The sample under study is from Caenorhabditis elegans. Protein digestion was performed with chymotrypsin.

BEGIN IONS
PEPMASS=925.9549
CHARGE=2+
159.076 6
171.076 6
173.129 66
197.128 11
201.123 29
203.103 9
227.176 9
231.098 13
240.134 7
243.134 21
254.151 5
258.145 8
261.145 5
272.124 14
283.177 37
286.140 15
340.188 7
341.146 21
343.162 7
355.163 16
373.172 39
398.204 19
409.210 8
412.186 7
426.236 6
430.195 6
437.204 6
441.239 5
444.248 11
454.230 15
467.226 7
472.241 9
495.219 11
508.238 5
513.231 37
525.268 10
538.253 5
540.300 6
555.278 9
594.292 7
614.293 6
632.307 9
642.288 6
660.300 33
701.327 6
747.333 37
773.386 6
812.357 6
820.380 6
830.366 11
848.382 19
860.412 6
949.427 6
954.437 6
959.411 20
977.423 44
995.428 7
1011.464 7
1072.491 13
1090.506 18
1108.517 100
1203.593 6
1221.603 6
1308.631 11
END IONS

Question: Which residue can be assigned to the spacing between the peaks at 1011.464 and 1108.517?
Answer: Spacing 97.053 -> proline (P), residue mass 97.053.

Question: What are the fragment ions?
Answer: y2+ +EL at 261.15, y8+ at 954.44, y9+ +G at 1011.46, y10+ +P at 1108.52, y11+ +L at 1221.60, y12+ +S at 1308.63, b2+ +SI at 201.12, b3+ +G at 258.15, b4+ +D at 373.17, b5+ +V at 472.24, b17++ at 860.41, y2-H2O+ at 243.13, y10-H2O+ at 1090.51, y11-H2O+ at 1203.59, b3-H2O+ at 240.13, b4-H2O+ at 355.16, b5-H2O+ at 454.23, b6-H2O+ at 525.27, a2+ at 173.13, a5+ at 444.25, internal-AS at 159.08, internal-TE-CO at 203.10, internal-TE at 231.10, internal-GDV at 272.12, internal-PGK at 283.18, internal-IGD at 286.14, internal-GDVA at 343.16, internal-PGKD at 398.20, internal-PGKDD at 513.23, internal-PGKDDF at 660.30

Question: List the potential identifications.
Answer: {"SIGDVASLPGKDDFSTEL": "99%"}